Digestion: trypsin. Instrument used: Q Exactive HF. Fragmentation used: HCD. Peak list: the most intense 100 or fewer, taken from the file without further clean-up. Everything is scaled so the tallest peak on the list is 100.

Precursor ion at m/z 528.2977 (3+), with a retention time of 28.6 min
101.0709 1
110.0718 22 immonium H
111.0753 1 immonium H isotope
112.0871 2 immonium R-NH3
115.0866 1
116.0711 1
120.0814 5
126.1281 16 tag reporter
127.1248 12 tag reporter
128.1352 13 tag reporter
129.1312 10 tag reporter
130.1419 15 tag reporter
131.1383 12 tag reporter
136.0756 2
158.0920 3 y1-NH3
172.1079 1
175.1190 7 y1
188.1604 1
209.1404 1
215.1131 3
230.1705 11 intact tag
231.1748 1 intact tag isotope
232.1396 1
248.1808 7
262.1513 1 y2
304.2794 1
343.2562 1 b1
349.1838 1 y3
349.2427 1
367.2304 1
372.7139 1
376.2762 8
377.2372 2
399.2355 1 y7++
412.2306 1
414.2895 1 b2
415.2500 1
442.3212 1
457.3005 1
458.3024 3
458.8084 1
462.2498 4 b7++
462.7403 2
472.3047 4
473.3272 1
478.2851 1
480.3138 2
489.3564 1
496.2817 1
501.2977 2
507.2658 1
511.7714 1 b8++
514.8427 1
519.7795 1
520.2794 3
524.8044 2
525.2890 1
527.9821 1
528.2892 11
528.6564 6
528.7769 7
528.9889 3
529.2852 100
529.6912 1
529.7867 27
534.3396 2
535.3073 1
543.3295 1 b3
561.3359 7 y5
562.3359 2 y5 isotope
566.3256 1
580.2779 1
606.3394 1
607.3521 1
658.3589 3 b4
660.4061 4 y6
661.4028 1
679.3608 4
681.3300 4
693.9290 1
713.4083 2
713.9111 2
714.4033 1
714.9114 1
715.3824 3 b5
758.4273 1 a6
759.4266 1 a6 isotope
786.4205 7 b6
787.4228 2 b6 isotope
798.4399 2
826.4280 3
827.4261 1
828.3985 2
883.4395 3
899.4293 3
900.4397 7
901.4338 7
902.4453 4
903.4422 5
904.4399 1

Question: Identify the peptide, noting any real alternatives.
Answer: [TMT6plex]-LAEDGAHVVISSR
Confidence: 99%

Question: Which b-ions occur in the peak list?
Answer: b1, b2, b3, b4, b5, b6, b7 and b8.

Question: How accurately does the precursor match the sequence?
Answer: The error is +2.2 ppm relative to the theoretical m/z of 528.2965.

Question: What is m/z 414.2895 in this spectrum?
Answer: Peak at m/z 414.2895, assigned b2: the first 2 residues (LA), charge 1+.